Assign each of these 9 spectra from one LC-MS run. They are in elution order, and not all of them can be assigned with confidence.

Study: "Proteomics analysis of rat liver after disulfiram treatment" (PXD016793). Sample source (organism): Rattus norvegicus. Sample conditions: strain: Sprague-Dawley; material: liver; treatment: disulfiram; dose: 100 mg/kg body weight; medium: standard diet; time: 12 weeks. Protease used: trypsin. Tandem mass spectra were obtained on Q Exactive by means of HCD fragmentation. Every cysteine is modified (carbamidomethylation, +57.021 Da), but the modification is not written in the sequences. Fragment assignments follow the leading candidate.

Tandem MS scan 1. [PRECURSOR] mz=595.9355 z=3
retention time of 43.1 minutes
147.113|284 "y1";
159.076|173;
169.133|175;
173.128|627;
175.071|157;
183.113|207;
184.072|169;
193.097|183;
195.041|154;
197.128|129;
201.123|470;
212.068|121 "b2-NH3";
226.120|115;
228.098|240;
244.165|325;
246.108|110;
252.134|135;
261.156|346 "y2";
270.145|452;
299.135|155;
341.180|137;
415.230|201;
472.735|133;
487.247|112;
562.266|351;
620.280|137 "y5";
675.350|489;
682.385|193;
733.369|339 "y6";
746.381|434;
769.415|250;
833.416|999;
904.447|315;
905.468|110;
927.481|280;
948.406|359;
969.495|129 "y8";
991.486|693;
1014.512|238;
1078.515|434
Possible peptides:
- NNDNTEEHVLETENK, probability 0.90
Calculated monoisotopic mass: 1784.7813 Da | Precursor mass error: +1.9 ppm | Precursor neutral mass: 1784.785 Da

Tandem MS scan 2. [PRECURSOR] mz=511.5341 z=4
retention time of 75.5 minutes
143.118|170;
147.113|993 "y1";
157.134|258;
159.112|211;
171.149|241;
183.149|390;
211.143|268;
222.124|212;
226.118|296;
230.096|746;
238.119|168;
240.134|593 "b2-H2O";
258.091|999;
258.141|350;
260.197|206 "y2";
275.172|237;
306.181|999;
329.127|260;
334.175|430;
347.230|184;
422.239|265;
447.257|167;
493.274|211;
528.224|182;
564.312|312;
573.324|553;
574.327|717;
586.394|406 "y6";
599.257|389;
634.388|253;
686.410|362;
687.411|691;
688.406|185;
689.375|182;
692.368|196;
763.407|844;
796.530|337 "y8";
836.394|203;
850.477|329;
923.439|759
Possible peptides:
- EKPQQHNFTHPLLAAALK, probability 0.90
Calculated monoisotopic mass: 2042.1061 Da | Precursor mass error: +0.6 ppm | Precursor neutral mass: 2042.107 Da

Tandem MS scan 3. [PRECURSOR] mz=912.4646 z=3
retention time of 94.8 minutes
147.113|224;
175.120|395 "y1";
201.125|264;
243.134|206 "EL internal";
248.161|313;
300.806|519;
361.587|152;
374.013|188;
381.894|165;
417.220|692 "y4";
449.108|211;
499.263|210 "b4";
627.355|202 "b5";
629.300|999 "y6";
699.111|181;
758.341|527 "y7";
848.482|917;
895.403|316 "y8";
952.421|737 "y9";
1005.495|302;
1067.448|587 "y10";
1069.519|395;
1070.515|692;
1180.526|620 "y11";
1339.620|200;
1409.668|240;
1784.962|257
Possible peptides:
- RDVQKPYVVELEVLDGHEPDGGQR, probability 0.90
Calculated monoisotopic mass: 2734.3675 Da | Precursor mass error: +1.6 ppm | Precursor neutral mass: 2734.372 Da

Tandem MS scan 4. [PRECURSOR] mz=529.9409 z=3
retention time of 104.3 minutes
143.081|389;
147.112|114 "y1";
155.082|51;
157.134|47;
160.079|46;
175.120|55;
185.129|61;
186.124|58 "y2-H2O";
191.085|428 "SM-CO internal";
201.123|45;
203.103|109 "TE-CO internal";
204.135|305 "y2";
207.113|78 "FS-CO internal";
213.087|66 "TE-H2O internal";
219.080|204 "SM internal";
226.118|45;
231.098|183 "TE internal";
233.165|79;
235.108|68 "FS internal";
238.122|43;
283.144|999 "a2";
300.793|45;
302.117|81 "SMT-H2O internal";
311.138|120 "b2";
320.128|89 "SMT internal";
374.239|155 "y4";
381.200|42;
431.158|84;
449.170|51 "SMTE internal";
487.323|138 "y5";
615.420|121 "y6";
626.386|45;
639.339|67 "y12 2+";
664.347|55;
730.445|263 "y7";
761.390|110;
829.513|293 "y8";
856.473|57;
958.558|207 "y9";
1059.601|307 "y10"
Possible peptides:
- YFSMTEVDKLGIGK, probability 0.99
Calculated monoisotopic mass: 1586.8014 Da | Precursor mass error: -0.4 ppm | Precursor neutral mass: 1586.801 Da

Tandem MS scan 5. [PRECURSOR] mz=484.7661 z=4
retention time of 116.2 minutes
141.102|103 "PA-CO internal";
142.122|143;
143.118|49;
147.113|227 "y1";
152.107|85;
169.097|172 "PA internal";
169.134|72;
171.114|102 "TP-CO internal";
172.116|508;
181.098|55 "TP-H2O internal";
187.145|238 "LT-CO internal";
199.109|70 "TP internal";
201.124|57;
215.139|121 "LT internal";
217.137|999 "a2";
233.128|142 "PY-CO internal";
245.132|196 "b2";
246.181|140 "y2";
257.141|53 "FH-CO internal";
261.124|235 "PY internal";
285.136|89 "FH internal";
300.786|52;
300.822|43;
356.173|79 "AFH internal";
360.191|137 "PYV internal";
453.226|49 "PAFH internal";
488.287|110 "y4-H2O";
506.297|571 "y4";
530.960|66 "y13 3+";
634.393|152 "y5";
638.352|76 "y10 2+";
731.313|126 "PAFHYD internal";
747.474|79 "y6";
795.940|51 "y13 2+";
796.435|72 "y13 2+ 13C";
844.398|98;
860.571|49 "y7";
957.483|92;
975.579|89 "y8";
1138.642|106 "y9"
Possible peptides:
- MLTPAFHYDILKPYVK, probability 0.99
Calculated monoisotopic mass: 1935.0328 Da | Precursor mass error: +1.3 ppm | Precursor neutral mass: 1935.035 Da

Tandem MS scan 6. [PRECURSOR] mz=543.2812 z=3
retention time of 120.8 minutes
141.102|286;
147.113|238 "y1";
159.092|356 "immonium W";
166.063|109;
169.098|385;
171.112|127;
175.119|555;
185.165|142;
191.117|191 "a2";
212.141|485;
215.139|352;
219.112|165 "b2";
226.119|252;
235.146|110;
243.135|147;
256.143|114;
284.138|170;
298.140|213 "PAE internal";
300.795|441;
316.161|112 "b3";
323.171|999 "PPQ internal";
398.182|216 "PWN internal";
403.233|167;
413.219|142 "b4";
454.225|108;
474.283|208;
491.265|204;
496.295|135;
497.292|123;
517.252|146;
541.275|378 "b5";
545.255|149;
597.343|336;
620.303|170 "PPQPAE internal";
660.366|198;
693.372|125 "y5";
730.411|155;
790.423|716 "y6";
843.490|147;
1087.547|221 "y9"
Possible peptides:
- FAPPQPAEPWNFVK, probability 0.99
Calculated monoisotopic mass: 1626.8195 Da | Precursor mass error: +1.4 ppm | Precursor neutral mass: 1626.822 Da

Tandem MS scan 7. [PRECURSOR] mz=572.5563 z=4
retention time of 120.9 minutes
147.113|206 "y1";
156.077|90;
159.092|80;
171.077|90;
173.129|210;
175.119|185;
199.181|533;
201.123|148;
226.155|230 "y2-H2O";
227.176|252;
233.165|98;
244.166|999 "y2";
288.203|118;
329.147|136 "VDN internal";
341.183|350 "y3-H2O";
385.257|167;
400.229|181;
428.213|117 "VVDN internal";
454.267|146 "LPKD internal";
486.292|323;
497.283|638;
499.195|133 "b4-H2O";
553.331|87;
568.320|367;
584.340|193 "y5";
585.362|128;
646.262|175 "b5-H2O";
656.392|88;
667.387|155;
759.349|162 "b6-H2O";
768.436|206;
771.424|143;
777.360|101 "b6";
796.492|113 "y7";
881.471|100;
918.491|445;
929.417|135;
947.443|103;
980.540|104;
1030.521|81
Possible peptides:
- ESYHFLSTVVDNVVLPKDPK, probability 0.90
Calculated monoisotopic mass: 2286.1896 Da | Precursor mass error: +2.8 ppm | Precursor neutral mass: 2286.196 Da

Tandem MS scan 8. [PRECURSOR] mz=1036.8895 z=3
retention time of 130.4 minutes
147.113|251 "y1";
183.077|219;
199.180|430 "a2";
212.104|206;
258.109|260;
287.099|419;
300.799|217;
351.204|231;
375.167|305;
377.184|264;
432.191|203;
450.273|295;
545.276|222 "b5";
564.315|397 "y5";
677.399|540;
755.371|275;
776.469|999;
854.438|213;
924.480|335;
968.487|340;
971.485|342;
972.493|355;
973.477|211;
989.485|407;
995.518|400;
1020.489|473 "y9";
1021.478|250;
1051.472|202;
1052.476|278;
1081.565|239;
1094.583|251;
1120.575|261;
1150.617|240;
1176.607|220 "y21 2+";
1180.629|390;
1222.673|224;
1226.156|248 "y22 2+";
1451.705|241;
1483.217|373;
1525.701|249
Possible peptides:
- LLGNM[Oxidation]IVIVLGHHLGKEFTPCAQAAFQK, probability 0.60
Precursor neutral mass: 3107.647 Da

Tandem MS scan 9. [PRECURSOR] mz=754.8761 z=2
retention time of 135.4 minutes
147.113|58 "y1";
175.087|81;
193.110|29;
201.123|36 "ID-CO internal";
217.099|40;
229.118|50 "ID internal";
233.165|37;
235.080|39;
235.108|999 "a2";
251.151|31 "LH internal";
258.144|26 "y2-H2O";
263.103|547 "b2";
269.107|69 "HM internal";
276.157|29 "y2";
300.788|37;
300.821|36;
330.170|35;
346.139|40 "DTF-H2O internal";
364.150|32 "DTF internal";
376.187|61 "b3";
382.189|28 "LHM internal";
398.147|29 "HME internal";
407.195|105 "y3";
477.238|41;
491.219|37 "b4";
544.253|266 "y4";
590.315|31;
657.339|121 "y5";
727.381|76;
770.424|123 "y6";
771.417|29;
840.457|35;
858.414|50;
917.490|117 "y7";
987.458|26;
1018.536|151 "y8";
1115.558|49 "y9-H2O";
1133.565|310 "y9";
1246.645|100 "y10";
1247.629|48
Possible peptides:
- DFIDTFLLHMEK, probability 0.99
Calculated monoisotopic mass: 1507.7381 Da | Precursor mass error: -0.3 ppm | Precursor neutral mass: 1507.738 Da